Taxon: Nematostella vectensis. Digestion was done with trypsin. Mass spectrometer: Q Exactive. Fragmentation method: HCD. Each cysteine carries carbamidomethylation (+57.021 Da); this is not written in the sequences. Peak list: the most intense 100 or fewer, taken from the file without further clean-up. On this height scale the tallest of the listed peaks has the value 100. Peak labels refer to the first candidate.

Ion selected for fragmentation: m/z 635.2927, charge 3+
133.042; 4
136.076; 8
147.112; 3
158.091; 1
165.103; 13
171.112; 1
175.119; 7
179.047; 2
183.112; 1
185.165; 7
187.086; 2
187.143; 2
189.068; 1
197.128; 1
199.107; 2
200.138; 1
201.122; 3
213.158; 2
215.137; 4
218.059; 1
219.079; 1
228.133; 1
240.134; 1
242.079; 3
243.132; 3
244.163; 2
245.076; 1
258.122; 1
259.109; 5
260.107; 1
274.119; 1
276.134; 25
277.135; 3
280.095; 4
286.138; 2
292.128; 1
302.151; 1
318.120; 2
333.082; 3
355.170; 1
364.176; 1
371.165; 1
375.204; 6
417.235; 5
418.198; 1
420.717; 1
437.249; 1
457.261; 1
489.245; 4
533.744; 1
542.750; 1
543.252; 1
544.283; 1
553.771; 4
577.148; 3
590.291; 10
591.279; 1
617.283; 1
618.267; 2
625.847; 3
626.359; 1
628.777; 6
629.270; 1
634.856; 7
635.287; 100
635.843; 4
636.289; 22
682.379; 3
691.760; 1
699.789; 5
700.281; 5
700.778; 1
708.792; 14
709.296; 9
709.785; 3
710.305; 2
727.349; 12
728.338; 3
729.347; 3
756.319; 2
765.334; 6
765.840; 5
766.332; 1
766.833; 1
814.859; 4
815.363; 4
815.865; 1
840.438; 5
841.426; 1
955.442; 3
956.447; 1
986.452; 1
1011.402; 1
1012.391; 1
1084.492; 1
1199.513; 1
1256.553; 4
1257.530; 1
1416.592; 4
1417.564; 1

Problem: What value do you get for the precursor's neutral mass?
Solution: 1902.856 Da, calculated as (m/z − 1.00728) × 3.

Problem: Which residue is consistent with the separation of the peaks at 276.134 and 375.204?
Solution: Gap 99.070: valine (V), residue mass 99.068.

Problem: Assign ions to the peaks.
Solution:
| m/z | ion |
|---|---|
| 175.119 | y1 |
| 418.198 | y3 |
| 489.245 | y4 |
| 590.291 | y5 |
| 727.349 | y6 |
| 364.176 | y6^2 |
| 840.438 | y7 |
| 420.717 | y7^2 |
| 955.442 | y8 |
| 1084.492 | y9 |
| 542.750 | y9^2 |
| 1199.513 | y10 |
| 1256.553 | y11 |
| 628.777 | y11^2 |
| 1416.592 | y12 |
| 708.792 | y12^2 |
| 765.334 | y13^2 |
| 814.859 | y14^2 |
| 276.134 | b2 |
| 375.204 | b3 |
| 158.091 | y1-NH3 |
| 355.170 | y6-H2O^2 |
| 533.744 | y9-H2O^2 |
| 700.281 | y12-NH3^2 |
| 756.319 | y13-H2O^2 |
| 258.122 | b2-H2O |
| 259.109 | b2-NH3 |
| 699.789 | b12-NH3^2 |
| 635.287 | prec^3 |
| 185.165 | int VI-CO |
| 200.138 | int QV-CO |
| 213.158 | int VI |
| 218.059 | int CG |
| 228.133 | int QV |
| 245.076 | int DE |
| 274.119 | int IC |
| 133.042 | immonium C(cam) |
| 277.135 | b2 M+1 |
| 543.252 | y9^2 M+1 |
| 700.778 | y12-NH3^2 M+1 |
| 709.296 | y12^2 M+1 |
| 765.840 | y13^2 M+1 |
| 815.363 | y14^2 M+1 |
| 815.865 | y14^2 M+2 |
| 956.447 | y8 M+1 |

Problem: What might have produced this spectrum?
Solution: FQVICGDEDIHTANER [almost certain, 99%]

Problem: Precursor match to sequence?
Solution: Since the calculated m/z is 635.2916, the error works out to +1.7 ppm.